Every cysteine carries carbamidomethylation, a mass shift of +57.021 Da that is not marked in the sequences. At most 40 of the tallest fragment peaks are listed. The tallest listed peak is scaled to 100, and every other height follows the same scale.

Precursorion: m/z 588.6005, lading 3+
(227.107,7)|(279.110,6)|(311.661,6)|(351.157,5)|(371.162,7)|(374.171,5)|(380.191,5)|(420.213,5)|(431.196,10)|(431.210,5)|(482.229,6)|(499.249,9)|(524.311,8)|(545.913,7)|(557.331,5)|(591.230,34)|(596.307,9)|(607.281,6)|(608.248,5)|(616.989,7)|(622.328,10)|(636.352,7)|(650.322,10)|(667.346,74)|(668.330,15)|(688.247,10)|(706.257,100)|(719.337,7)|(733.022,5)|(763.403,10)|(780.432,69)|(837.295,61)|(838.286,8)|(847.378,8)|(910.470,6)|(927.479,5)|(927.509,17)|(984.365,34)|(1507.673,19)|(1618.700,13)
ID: AGQNKPAIFMDCGFHA
Estimated confidence: 0.99
PTMs: only the fixed ones
Chemical formula: C77H114N22O22S2
Intensity explained: 77%
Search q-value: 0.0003
Protein match: Carboxypeptidase B (CPB1, P15086)
Location: 162-177
Protein's organism: Homo sapiens
Measured neutral mass: 1762.780 Da
Cleavage: one end was not made by the enzyme
Residues whose order the peaks leave open: A1-G2, K5-P6, G13-A16
Identified fragments:
(227.107,7) = none|(279.110,6) = none|(311.661,6) = none|(351.157,5) = none|(371.162,7) = b4+|(374.171,5) = none|(380.191,5) = none|(420.213,5) = none|(431.196,10) = y4+|(431.210,5) = none|(482.229,6) = b5-NH3+|(499.249,9) = none|(524.311,8) = none|(545.913,7) = y14+++|(557.331,5) = none|(591.230,34) = y5+|(596.307,9) = b6+|(607.281,6) = none|(608.248,5) = none|(616.989,7) = none|(622.328,10) = none|(636.352,7) = none|(650.322,10) = b7-NH3+|(667.346,74) = b7+|(668.330,15) = none|(688.247,10) = y6-H2O+|(706.257,100) = y6+|(719.337,7) = none|(733.022,5) = none|(763.403,10) = b8-NH3+|(780.432,69) = b8+|(837.295,61) = y7+|(838.286,8) = none|(847.378,8) = none|(910.470,6) = b9-NH3+|(927.479,5) = none|(927.509,17) = b9+|(984.365,34) = y8+|(1507.673,19) = y13+|(1618.700,13) = y14-NH3+

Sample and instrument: Proteins were proteolysed with trypsin.